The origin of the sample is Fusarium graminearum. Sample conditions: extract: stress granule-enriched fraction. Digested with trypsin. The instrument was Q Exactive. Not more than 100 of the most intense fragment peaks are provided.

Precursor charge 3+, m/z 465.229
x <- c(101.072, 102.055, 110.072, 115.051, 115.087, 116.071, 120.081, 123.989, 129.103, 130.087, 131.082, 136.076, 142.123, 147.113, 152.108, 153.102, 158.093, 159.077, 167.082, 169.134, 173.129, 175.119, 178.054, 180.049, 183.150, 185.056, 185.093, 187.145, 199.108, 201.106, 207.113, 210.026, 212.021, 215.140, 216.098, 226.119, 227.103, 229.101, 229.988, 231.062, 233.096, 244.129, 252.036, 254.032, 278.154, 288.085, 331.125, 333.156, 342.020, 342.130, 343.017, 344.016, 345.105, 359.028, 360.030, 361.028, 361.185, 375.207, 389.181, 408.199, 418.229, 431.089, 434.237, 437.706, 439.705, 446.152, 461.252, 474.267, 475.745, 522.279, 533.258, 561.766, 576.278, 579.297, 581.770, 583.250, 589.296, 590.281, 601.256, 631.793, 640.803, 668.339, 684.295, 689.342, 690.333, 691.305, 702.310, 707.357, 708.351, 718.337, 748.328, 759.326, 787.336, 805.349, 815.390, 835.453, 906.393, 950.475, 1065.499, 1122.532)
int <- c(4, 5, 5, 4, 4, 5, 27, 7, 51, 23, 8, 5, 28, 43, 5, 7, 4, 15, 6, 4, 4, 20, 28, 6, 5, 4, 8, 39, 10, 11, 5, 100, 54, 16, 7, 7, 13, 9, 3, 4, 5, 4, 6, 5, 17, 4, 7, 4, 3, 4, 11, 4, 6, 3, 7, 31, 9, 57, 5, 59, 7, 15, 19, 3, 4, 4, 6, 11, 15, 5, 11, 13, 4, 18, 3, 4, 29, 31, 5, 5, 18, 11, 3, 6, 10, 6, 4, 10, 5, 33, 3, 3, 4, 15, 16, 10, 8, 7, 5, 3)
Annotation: 147.113 -> y1 +K, 278.154 -> y2 +M, 375.207 -> y3 +P, 522.279 -> y4 +F, 579.297 -> y5 +G, 707.357 -> y6 +Q, 835.453 -> y7 +K, 418.229 -> y7++, 950.475 -> y8 +D, 475.745 -> y8++, 1065.499 -> y9 +N[Deamidated], 533.258 -> y9++, 1122.532 -> y10 +G, 561.766 -> y10++, 590.281 -> y11++ +G, 640.803 -> y12++ +T, 215.140 -> b2 +IT, 815.390 -> b8, 408.199 -> b8++, 129.103 -> y1-H2O, 130.087 -> y1-NH3, 690.333 -> y6-NH3, 581.770 -> y11-NH3++, 631.793 -> y12-H2O++, 187.145 -> a2, 216.098 -> internal-TGG, 288.085 -> internal-GN[Deamidated]D, 331.125 -> internal-TGGN[Deamidated], 333.156 -> internal-QGF, 345.105 -> internal-GGN[Deamidated]D, 461.252 -> internal-KQGF, 101.072 -> imm. Q, 120.081 -> imm. F
Likeliest peptide: ITGGN[Deamidated]DKQGFPMK
P(correct): 99%
Bond coverage: 12 of 12
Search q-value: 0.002
Protein match: 40S ribosomal protein S6 (FUG_LOCUS541992, A0A4U9F5B6)
Residues: 52-64
Species: Gibberella zeae
Order not fixed by the main ion series: none